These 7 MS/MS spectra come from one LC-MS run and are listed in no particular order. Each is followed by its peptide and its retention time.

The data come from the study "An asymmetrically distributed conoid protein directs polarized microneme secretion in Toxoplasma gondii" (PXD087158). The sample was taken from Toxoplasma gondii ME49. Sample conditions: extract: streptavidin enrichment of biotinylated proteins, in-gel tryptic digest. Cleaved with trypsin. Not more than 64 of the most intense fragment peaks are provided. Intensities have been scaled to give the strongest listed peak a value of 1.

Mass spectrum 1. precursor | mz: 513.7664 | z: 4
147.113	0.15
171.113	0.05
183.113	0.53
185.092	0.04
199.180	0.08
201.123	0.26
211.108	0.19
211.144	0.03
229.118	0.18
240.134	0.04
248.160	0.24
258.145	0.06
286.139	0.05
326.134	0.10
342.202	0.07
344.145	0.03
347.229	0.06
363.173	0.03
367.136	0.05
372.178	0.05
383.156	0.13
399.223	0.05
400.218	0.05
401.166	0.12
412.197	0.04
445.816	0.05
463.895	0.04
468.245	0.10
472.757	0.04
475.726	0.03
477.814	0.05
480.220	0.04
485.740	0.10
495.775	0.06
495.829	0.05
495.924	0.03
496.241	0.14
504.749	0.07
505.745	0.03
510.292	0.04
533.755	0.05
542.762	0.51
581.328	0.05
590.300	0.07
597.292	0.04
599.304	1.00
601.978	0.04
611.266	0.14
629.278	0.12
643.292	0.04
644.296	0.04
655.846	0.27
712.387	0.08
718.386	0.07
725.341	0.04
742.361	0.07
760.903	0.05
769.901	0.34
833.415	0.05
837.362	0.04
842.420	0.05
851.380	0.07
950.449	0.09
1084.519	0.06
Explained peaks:
- y1 +K, 147.113
- y2 +T, 248.160
- y3 +V, 347.229
- y4 +Y, 510.292
- y5 +A, 581.328
- y6 +H, 718.386
- y6³⁺, 240.134
- y7 +D, 833.415
- y8²⁺ +H, 485.740
- y10 +GG, 1084.519
- y10²⁺, 542.762
- y11²⁺ +L, 599.304
- y12²⁺ +I, 655.846
- y13²⁺ +L, 712.387
- y14²⁺ +D, 769.901
- b2 +EV, 229.118
- b3 +D, 344.145
- b4 +G, 401.166
- b6 +ID, 629.278
- b7 +L, 742.361
- y10-H2O²⁺, 533.755
- y11-H2O²⁺, 590.300
- y14-H2O²⁺, 760.903
- b2-H2O, 211.108
- b3-H2O, 326.134
- b4-H2O, 383.156
- b5-H2O, 496.241
- b6-H2O, 611.266
- a2, 201.123
- int(GI), 171.113
- int(DGI), 286.139
- int(IDL), 342.202
- int(GGHD), 367.136
- int(GIDL), 399.223
Peptide: EVDGIDLILGGHDHAYVTK
Certainty: 0.99
Eluted at 57.2 min

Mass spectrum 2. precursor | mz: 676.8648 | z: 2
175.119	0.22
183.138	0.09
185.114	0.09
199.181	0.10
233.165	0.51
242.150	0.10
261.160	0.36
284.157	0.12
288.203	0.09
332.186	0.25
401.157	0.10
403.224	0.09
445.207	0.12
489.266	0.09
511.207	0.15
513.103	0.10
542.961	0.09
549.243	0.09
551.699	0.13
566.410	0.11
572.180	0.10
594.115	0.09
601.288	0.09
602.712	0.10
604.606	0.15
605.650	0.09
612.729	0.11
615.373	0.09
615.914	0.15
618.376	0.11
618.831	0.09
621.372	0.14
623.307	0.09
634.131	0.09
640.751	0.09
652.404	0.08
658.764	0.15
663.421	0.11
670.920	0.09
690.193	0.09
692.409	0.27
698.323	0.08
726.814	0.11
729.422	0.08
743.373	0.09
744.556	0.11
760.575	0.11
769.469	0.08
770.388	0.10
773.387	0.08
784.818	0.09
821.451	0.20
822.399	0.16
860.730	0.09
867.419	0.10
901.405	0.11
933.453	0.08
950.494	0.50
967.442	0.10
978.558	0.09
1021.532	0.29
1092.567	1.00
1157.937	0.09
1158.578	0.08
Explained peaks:
- y1 +R, 175.119
- y2 +L, 288.203
- y5 +YAV, 621.372
- y6 +A, 692.409
- y7 +E, 821.451
- y8 +E, 950.494
- y9 +A, 1021.532
- y10 +A, 1092.567
- b2 +IF, 261.160
- a2, 233.165
Peptide: IFAAEEAYAVLR
Certainty: 0.99
Eluted at 62.6 min

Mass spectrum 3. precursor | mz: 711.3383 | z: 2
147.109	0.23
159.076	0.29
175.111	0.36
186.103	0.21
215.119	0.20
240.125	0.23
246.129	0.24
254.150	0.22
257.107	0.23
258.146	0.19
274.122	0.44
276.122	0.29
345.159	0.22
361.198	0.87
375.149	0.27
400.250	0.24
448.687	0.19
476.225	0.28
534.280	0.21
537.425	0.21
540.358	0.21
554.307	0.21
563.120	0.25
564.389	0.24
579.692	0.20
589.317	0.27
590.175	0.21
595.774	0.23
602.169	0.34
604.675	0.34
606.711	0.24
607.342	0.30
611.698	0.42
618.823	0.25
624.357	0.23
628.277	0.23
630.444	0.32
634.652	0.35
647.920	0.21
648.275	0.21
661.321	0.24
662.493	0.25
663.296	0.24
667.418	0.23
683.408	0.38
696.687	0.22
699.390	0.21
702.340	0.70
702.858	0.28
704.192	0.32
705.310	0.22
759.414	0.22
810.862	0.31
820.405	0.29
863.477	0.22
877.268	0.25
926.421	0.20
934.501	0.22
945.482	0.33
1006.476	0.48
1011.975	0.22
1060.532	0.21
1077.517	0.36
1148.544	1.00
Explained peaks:
- y2 +WR, 361.198
- y3 +D, 476.225
- y6 +VAI, 759.414
- y8 +SC[+57.0215], 1006.476
- y9 +A, 1077.517
- y10 +A, 1148.544
- b2 +LC[+57.0215], 274.122
- b3 +A, 345.159
- a2, 246.129
Peptide: LC[+57.0215]AASC[+57.0215]VAIDWR
Certainty: 0.99
Eluted at 52.1 min

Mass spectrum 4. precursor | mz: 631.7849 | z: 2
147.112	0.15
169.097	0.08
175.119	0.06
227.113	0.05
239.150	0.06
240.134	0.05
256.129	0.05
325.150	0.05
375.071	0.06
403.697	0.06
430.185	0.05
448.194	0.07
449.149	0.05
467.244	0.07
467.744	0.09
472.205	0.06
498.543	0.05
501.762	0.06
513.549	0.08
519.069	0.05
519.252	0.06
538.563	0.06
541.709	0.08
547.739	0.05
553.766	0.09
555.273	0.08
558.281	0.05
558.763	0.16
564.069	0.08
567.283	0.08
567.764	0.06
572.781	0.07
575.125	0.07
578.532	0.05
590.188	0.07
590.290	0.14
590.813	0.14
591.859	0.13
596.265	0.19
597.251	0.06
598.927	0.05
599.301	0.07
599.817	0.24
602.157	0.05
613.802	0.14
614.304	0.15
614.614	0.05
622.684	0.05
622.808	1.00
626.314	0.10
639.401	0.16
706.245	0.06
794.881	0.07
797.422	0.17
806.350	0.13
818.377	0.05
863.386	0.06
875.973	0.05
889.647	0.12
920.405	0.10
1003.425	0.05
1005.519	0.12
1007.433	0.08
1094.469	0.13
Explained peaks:
- y1 +R, 175.119
- y4 +TEN, 519.252
- y5 +A, 590.290
- y8 +GTD, 863.386
- y9 +G, 920.405
- y10 +S, 1007.433
- y11 +S, 1094.469
- y11²⁺, 547.739
- y12²⁺ +P, 596.265
- b2 +AP, 169.097
- b3 +S, 256.129
- b4-H2O, 325.150
Peptide: APSSGGTDATENR
Certainty: 0.99
Eluted at 8.6 min

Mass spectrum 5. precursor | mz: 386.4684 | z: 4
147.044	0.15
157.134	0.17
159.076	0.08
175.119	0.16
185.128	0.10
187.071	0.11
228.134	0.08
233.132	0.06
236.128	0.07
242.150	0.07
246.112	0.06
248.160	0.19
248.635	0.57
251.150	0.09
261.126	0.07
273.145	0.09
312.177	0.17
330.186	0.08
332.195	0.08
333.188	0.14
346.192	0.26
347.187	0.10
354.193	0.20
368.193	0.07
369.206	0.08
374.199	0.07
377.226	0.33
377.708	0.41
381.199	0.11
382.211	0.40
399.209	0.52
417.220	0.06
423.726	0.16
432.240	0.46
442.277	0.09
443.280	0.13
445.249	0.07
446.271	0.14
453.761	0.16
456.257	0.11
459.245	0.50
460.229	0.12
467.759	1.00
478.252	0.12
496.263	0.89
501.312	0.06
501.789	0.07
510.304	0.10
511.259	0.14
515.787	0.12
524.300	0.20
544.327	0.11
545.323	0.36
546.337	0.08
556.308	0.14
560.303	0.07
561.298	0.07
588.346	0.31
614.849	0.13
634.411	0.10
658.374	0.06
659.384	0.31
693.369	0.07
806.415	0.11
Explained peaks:
- y1 +R, 175.119
- y2 +H, 312.177
- y3 +S, 399.209
- y4 +P, 496.263
- y4²⁺, 248.635
- y7²⁺ +GAL, 369.206
- y12²⁺, 614.849
- b6, 556.308
- b7 +H, 693.369
- b7²⁺, 347.187
- b9²⁺ +LG, 432.240
- b10²⁺ +A, 467.759
- b11²⁺ +L, 524.300
- y3-H2O, 381.199
- y4-H2O, 478.252
- b4-H2O, 368.193
- b9-NH3²⁺, 423.726
- b10-NH3²⁺, 459.245
- b11-NH3²⁺, 515.787
- prec-NH3⁴⁺, 382.211
- int(AL-CO), 157.134
- int(GE-CO), 159.076
- int(AL), 185.128
- int(GE), 187.071
- int(AGL), 242.150
- int(LH), 251.150
Peptide: KGEAGLHLGALPSHR
Certainty: 0.99
Eluted at 20.9 min

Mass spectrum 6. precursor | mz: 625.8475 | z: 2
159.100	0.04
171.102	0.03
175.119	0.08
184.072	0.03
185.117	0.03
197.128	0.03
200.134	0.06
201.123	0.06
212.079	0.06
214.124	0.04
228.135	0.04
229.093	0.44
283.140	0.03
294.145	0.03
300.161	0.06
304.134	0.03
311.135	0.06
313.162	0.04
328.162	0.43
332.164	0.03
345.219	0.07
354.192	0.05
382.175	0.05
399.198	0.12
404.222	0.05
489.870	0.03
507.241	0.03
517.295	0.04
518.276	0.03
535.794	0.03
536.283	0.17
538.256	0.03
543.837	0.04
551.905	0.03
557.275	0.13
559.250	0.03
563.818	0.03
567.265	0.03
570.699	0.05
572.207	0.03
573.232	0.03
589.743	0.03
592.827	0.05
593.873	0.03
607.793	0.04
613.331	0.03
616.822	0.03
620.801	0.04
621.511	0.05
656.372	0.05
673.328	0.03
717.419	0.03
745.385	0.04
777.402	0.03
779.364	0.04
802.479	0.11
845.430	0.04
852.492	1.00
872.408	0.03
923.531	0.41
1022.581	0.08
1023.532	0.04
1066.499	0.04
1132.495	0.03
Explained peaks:
- y1 +R, 175.119
- y6, 656.372
- y8 +PV, 852.492
- y9 +A, 923.531
- b2 +NN, 229.093
- b3 +V, 328.162
- b4 +A, 399.198
- b3-NH3, 311.135
- b4-NH3, 382.175
- int(PV), 197.128
Peptide: NNVAPVVPDLGR
Certainty: 0.99
Eluted at 43.9 min

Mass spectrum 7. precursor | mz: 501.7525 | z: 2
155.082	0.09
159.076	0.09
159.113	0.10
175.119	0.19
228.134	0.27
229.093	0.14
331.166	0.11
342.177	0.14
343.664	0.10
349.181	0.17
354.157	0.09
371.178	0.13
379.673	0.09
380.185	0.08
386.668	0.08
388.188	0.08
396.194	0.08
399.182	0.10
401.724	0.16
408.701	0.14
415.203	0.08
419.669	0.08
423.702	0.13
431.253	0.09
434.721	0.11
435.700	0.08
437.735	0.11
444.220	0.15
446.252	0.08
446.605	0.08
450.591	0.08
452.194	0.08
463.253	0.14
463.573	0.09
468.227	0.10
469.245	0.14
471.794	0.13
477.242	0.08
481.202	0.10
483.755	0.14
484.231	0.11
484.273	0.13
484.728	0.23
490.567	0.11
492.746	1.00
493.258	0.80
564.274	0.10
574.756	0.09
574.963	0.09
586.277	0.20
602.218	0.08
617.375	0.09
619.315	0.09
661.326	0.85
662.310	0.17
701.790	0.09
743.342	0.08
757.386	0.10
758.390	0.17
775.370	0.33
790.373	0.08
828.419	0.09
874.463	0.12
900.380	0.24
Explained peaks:
- y1 +R, 175.119
- y3 +SS, 349.181
- y4 +Q, 477.242
- y5 +S, 564.274
- y6 +P, 661.326
- y6²⁺, 331.166
- y7 +N, 775.370
- y7²⁺, 388.188
- b2 +LN, 228.134
- b3 +N, 342.177
- y7-NH3²⁺, 379.673
- prec-H2O²⁺, 492.746
Peptide: LNNPSQSSR
Certainty: 0.99
Eluted at 9.2 min